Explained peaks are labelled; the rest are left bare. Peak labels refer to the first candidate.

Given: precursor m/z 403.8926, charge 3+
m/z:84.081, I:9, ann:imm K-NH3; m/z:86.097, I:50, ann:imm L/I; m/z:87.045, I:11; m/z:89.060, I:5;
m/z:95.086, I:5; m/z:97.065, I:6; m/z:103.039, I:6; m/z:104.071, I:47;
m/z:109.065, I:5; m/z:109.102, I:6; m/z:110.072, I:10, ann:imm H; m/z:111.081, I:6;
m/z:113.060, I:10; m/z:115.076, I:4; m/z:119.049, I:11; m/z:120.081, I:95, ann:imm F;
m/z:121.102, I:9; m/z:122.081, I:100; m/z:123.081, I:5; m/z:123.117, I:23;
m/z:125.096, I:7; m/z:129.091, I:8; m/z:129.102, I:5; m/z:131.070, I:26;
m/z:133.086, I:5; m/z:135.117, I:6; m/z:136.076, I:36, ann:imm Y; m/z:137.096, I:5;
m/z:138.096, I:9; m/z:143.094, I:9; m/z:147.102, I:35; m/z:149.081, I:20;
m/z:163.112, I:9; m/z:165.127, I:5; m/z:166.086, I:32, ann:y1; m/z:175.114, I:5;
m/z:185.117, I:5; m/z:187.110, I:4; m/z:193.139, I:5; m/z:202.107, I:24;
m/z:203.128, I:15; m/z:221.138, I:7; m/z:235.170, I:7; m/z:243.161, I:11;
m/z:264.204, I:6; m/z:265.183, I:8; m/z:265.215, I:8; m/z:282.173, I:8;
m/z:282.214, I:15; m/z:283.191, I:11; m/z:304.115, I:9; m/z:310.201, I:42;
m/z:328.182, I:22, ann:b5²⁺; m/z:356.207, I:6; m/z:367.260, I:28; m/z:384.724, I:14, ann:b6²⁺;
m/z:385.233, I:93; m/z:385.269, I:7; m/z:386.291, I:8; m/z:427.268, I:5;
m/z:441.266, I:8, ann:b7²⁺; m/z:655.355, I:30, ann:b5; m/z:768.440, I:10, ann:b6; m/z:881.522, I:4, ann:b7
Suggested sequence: KEFIHILYF (90%)
Molecular formula: C62H88N12O13
Calculated monoisotopic mass: 1208.6594 Da
Mass error: -2.8 ppm
Cleavages seen: 4 of 8
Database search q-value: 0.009
Protein's organism: Homo sapiens
Neutral mass: 1208.656 Da

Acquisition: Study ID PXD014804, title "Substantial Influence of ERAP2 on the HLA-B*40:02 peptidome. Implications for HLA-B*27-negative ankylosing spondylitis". The sample material stems from Homo sapiens. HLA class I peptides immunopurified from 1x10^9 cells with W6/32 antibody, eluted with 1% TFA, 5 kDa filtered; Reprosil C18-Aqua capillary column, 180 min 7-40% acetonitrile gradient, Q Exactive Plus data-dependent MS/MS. Sample conditions: strain: HMy2.C1R transfected with HLA-B*40:02; material: B lymphoblastoid cells; extract: HLA class I-bound peptides (W6/32 immunoaffinity, acid elution). The peptides were measured without protease digestion. Peptides were fragmented with HCD.